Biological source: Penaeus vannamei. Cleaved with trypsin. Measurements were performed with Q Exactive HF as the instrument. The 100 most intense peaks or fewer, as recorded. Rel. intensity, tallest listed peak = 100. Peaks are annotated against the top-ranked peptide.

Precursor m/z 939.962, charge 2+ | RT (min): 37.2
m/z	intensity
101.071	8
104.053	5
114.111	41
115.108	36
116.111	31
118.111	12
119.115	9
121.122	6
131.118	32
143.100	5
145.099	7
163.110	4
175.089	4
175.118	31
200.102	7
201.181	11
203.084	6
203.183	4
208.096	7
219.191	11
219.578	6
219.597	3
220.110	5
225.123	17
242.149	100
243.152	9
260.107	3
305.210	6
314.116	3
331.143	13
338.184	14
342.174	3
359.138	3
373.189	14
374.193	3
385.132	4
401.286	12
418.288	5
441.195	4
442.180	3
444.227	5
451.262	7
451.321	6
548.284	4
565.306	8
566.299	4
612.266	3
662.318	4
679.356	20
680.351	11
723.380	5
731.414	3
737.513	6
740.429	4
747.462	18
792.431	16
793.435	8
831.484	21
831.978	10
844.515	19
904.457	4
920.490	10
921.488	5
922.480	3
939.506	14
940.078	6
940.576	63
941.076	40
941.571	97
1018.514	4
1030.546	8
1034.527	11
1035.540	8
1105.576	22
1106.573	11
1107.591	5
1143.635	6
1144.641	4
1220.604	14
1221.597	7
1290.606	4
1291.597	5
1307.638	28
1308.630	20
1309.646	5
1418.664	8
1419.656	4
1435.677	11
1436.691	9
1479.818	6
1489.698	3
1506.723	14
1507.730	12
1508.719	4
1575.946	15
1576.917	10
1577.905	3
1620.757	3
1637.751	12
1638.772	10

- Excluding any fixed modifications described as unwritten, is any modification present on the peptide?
  No, none.

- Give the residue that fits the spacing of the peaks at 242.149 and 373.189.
  Spacing 131.040 -> methionine (M), residue mass 131.040.

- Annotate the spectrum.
  y1+ +R 175.118; y2+ +Y 338.184; y3+ +L 451.262; y4+ +N 565.306; y5+ +N 679.356; y6+ +I 792.431; y7+ +Q 920.490; y8+ +N 1034.527; y9+ +A 1105.576; y10+ +D 1220.604; y11+ +S 1307.638; y12+ +Q 1435.677; y13+ +A 1506.723; y14+ +M 1637.751; b2+ +LQ 242.149; b3+ +M 373.189; b4+ +A 444.227; y4-NH3+ 548.284; y5-NH3+ 662.318; y11-NH3+ 1290.606; y12-NH3+ 1418.664; y13-NH3+ 1489.698; y14-NH3+ 1620.757; b2-NH3+ 225.123; int. MA-CO 175.089; int. AQ 200.102; int. MA 203.084; int. QM 260.107; int. QMA 331.143; int. INN 342.174; Q immonium 101.071; M immonium 104.053; reporter 114.111; reporter 115.108; reporter 116.111; reporter 118.111; reporter 119.115; reporter 121.122; b2+ isotope 243.152; b3+ isotope 374.193; y6+ isotope 793.435; y7+ isotope 921.488; y9+ isotope 1106.573; y10+ isotope 1221.597; y12-NH3+ isotope 1419.656; y12+ isotope 1436.691; y13+ isotope 1507.730

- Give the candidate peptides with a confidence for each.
  LQMAQSDANQINNLYR 99%